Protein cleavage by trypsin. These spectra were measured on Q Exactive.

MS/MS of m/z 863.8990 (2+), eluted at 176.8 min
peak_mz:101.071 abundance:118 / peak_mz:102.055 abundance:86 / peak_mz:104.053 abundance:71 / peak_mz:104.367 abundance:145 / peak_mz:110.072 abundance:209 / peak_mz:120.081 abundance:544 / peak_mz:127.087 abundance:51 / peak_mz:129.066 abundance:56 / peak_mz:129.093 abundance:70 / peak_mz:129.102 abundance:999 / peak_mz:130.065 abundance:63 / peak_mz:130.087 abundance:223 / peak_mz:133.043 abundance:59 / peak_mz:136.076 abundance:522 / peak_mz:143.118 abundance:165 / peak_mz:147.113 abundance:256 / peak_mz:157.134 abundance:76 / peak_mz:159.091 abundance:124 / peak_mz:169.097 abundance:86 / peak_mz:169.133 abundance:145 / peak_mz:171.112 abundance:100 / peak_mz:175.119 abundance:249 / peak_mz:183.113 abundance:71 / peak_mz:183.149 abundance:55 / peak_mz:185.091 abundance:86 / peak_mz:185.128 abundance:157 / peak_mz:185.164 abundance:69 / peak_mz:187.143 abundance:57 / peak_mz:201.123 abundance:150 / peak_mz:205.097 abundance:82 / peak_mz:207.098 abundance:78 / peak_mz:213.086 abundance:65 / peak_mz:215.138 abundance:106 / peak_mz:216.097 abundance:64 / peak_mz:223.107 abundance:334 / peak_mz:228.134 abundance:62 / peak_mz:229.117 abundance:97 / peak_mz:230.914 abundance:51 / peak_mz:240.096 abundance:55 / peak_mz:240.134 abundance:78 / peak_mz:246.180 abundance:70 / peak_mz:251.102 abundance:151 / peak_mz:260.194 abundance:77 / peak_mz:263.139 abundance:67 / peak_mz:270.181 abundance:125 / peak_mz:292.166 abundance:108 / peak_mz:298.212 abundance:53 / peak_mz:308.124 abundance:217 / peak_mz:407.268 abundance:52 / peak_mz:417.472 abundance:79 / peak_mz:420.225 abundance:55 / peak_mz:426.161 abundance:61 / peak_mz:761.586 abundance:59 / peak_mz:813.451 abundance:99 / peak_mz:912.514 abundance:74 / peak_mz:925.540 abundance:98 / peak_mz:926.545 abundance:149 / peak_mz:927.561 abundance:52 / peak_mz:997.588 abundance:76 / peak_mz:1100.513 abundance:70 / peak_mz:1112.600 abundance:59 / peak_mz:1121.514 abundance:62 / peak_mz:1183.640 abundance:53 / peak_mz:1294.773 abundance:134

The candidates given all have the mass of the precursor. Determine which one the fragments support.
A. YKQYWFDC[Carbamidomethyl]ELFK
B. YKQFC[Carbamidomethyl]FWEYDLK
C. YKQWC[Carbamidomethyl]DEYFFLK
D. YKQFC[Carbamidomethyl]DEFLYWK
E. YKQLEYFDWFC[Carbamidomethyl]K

Choose C, YKQWC[Carbamidomethyl]DEYFFLK. Matching b and y ions: 4 for A, 4 for B, 6 for C, 3 for D and 3 for E.

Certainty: 99%
Interpreted peaks: 101.071 -> Q immonium | 102.055 -> E immonium | 120.081 -> F immonium | 129.102 -> y1-H2O | 130.087 -> y1-NH3 | 133.043 -> C(cam) immonium | 136.076 -> Y immonium | 147.113 -> y1 | 159.091 -> W immonium | 260.194 -> y2 | 292.166 -> b2 | 407.268 -> y3 | 420.225 -> b3 | 1121.514 -> y8